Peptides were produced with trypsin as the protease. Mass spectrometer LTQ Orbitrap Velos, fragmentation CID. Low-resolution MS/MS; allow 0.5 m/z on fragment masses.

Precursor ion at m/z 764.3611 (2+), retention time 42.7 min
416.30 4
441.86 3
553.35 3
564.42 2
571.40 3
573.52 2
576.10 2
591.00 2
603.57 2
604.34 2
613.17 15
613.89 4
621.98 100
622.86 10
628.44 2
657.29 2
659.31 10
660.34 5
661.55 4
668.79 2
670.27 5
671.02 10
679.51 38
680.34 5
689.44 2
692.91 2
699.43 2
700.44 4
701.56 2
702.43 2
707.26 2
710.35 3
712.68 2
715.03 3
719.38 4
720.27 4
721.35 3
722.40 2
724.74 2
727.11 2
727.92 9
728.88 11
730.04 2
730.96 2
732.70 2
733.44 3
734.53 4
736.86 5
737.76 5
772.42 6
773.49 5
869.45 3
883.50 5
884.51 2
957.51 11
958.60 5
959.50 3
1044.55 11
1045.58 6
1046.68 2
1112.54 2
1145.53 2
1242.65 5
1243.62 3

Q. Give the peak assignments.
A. 416.30 y4 | 659.31 y5 | 772.42 y6 | 957.51 y8 | 1044.55 y9 | 1242.65 y11 | 621.98 y11^2+ | 679.51 y12^2+ | 728.88 y13^2+ | 571.40 b6 | 628.44 b7 | 869.45 b9 | 1112.54 b10 | 883.50 y7-NH3 | 553.35 b6-H2O | 660.34 y5 13C | 884.51 y7-NH3 13C | 958.60 y8 13C | 1045.58 y9 13C | 1243.62 y11 13C

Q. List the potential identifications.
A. AVDPTSGQLY[+79.9663]GLAR
ID confidence: 0.99